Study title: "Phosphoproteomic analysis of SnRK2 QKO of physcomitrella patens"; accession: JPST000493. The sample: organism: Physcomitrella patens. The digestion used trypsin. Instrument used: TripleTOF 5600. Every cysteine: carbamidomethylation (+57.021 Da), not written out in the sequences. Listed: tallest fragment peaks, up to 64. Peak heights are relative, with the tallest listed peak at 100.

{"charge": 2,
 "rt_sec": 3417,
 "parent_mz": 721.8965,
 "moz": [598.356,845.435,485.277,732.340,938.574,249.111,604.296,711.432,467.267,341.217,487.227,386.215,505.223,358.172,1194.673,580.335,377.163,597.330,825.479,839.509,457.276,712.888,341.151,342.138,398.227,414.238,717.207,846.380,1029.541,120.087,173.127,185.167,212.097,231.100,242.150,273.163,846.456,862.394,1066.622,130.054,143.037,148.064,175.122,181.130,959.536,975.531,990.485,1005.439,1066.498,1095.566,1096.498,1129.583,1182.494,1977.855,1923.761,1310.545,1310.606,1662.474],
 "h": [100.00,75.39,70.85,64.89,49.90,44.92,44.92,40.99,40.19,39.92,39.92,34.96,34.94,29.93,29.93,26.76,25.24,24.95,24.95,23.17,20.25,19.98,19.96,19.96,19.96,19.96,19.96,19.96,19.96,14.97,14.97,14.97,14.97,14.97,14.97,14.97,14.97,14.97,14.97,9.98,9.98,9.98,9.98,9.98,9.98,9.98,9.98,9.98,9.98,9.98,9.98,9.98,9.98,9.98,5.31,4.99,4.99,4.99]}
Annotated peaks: 249.111 y2 | 377.163 y3 | 505.223 y5 | 604.296 y6 | 732.340 y7 | 845.435 y8 | 1029.541 y10 | 414.238 b5 | 485.277 b6 | 598.356 b7 | 711.432 b8 | 839.509 b9 | 938.574 b10 | 1066.622 b12 | 1194.673 b13 | 231.100 y2-H2O | 467.267 b6-H2O | 580.335 b7-H2O | 173.127 a2 | 457.276 a6 | 712.888 prec-H2O++ | 242.150 int(IQ) | 341.217 int(IQV) | 358.172 int(GAQT)
Leading candidate: LSGGVAIIQVGAQTE [99%]
Modified residues: none; Molecular formula: C62H107N17O22; Calculated monoisotopic mass: 1441.7777 Da; Mass error: +0.5 ppm; Bonds covered: 8 of 14; Observed mass: 1441.778 Da; Peptide ends: one end was not made by the enzyme; Residues whose order the peaks leave open: L1-V5, G11-A12, T14-E15